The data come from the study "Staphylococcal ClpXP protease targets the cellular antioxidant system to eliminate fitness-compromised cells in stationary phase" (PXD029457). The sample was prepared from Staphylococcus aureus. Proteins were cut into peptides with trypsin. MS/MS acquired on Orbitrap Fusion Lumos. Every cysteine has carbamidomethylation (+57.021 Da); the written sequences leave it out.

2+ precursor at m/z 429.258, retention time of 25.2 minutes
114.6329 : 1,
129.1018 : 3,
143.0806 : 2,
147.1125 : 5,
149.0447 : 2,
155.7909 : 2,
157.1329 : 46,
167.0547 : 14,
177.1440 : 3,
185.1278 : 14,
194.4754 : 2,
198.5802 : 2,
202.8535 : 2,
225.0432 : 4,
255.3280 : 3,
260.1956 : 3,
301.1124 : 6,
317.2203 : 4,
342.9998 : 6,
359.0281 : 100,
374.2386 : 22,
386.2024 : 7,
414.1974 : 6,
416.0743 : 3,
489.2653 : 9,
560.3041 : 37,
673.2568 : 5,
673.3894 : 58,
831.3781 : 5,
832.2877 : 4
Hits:
1. AIIADGGIK, high, 99%
Modifications: none | Elemental formula: C38H68N10O12 | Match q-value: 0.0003 | Organism: Staphylococcus aureus | Precursor neutral mass: 856.501 Da
Explained peaks:
  147.1125 y1
  260.1956 y2
  317.2203 y3
  374.2386 y4
  489.2653 y5
  560.3041 y6
  673.3894 y7
  185.1278 b2
  129.1018 y1-H2O
  157.1329 a2
  301.1124 internal-ADGG